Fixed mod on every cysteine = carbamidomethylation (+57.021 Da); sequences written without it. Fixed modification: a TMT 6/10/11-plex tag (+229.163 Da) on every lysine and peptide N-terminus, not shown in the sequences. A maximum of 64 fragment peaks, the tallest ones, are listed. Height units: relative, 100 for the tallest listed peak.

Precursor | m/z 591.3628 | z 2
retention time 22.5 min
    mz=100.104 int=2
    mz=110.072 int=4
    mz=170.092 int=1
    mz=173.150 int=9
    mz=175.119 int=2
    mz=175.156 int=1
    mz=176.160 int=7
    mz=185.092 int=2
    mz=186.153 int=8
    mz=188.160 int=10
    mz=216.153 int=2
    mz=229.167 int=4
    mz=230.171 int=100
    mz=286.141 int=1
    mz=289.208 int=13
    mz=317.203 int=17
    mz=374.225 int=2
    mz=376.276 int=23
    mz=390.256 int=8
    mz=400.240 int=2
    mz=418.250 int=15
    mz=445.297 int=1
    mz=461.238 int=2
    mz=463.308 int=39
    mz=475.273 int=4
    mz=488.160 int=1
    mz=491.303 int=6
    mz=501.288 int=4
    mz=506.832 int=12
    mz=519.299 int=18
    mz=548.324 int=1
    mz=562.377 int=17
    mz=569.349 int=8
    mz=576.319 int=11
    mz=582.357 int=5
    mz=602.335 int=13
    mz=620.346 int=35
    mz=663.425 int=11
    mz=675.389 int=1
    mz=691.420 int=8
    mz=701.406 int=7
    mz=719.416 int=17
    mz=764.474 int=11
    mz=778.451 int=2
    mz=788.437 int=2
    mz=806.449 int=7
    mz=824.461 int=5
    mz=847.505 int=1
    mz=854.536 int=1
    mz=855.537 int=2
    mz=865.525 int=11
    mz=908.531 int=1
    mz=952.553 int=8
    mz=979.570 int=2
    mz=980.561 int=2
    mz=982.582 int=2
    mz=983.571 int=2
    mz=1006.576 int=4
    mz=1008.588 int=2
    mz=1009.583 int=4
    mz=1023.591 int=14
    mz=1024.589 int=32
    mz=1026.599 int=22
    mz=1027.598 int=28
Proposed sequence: STTTVSK
Confidence: confident, 99%
Other candidates: none
PTMs: only the fixed ones
Calculated mass: 1180.7069 Da
Error: +3.5 ppm
Explained intensity: 64%
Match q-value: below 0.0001
Protein: LIM domain-binding protein 3 (Ldb3, Q9JKS4)
Location: 501-507
Precursor neutral mass: 1180.711 Da
Stretches of unproven order: none
Peak labels:
  230.171 tag ion
  463.308 y2+
  620.346 b4+
  376.276 y1+
  519.299 b3+
  719.416 b5+
  317.203 b1+
  562.377 y3+
  418.250 b2+
  602.335 b4-H2O+
  289.208 a1+
  865.525 y6+
  663.425 y4+
  764.474 y5+
  691.420 a5+
  390.256 a2+
  701.406 b5-H2O+
  806.449 b6+
  491.303 a3+
  582.357 precursor-H2O++
  501.288 b3-H2O+
  374.225 y5-NH3++
  400.240 b2-H2O+
  788.437 b6-H2O+
  778.451 a6+
  445.297 y2-H2O+
  847.505 y6-H2O+

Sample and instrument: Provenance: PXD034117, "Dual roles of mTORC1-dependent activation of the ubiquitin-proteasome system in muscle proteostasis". Species of origin: Mus musculus. Conditions of this sample: material: skeletal muscle. The digest was prepared with trypsin. MS instrument: Q Exactive HF.